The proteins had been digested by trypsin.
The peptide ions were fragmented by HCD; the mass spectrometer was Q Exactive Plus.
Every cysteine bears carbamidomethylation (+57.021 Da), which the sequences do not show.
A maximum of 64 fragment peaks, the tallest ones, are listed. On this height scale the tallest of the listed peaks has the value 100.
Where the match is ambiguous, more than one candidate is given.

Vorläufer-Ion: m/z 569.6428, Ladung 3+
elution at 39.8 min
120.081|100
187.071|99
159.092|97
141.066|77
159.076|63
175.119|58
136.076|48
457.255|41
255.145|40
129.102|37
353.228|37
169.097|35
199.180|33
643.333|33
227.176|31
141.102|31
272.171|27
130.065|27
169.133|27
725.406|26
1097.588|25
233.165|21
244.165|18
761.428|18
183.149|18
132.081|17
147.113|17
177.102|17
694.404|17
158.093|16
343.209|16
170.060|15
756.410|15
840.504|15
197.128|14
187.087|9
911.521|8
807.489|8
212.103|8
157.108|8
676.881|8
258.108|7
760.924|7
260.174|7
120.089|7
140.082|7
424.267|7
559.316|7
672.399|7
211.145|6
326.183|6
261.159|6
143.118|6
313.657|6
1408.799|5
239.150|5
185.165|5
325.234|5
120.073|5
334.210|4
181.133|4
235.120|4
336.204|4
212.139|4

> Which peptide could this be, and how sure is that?
1) ADAPVRPPFLWNAPR 0.99

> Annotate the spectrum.
120.081 = imm. F, 187.071 = b2, 159.092 = imm. W, 159.076 = a2, 175.119 = y1, 457.255 = y4, 255.145 = y2-NH3, 353.228 = internal-PVR, 169.097 = internal-AP, 643.333 = y5, 141.102 = internal-AP-CO, 272.171 = y2, 169.133 = internal-PV-CO, 725.406 = y12++, 1097.588 = y9, 233.165 = internal-FL-CO, 694.404 = internal-PVRPPF, 158.093 = y1-NH3, 343.209 = y3, 756.410 = y6, 197.128 = internal-PV, 157.108 = y1-H2O, 676.881 = y11++, 258.108 = b3, 760.924 = y13++, 424.267 = internal-APVR, 326.183 = y3-NH3, 261.159 = internal-FL, 313.657 = y5-NH3++

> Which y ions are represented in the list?
y1, y2, y3, y4, y5, y6, y9, y11, y12 and y13.

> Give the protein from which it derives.
Cytochrome c domain-containing protein (F7D13_10705, A0ABX6EJY8, Methylocystis rosea), residues 239 to 253; the same sequence is also encoded elsewhere (other genes: 1).

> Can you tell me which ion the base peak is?
You are looking at imm. F at m/z 120.081, which corresponds to the immonium ion of phenylalanine.

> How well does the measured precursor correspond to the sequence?
The computed m/z is 569.6424; the error is therefore +0.8 ppm.